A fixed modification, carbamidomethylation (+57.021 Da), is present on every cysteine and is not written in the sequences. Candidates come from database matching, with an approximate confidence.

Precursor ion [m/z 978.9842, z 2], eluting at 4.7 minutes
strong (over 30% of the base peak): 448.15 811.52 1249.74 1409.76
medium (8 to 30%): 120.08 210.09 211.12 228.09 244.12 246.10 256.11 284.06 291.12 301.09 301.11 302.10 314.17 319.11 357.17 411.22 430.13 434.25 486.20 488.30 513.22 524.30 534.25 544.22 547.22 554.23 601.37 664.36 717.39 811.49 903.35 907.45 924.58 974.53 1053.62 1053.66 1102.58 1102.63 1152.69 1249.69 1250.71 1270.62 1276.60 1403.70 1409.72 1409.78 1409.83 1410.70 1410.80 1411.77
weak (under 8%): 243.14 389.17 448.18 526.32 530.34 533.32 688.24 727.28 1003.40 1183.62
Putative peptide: GVSYFDWGASGLASALVEK
Confidence in the match: toss-up
Fragment annotation: 389.17 = b4-18 | 488.30 = y4 | 974.53 = y10 | 1102.63 = y12 | 1403.70 = y14

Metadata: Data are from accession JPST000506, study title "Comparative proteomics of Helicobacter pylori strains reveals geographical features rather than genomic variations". The proteins had been digested by trypsin.